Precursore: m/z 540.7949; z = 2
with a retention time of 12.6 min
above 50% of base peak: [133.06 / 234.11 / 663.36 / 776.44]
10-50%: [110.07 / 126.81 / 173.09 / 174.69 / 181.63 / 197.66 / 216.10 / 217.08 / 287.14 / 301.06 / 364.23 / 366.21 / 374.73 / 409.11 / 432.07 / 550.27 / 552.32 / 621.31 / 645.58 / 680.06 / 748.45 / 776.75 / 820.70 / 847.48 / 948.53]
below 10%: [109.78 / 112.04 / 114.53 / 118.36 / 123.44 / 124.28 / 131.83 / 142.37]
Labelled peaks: y(1) +N = 133.06; y(2) +T = 234.11; b(3) +IIH = 364.23; b(6) +GNQ = 663.36; b(7) +I = 776.44; b(8) +A = 847.48; b(9) +T = 948.53; y(2)-H2O = 216.10; y(2)-NH3 = 217.08; y(3)-H2O = 287.14; a(7) = 748.45; int. AT = 173.09; imm(H) = 110.07
Rank 1: IIHGNQIATN
Reliability: 0.99
Mods: none
Calculated monoisotopic mass: 1079.5724 Da
Explained intensity: 63%
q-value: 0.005
Protein match: Periostin (POSTN, Q15063)
Residues: 211-220
Species: Homo sapiens
Measured neutral mass: 1079.575 Da
Termini: one end was not made by the enzyme
Residues the ladder does not order: I1-H3, G4-Q6

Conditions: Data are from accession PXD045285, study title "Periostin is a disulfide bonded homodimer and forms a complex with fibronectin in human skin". In terms of species, the sample is from Homo sapiens. Recorded for this sample: material: dermal fibroblasts; fraction: gel band 8; extract: silver-stained gel band, in-gel tryptic digest. The proteins underwent trypsin digestion. Run on Orbitrap Eclipse, fragmented with HCD.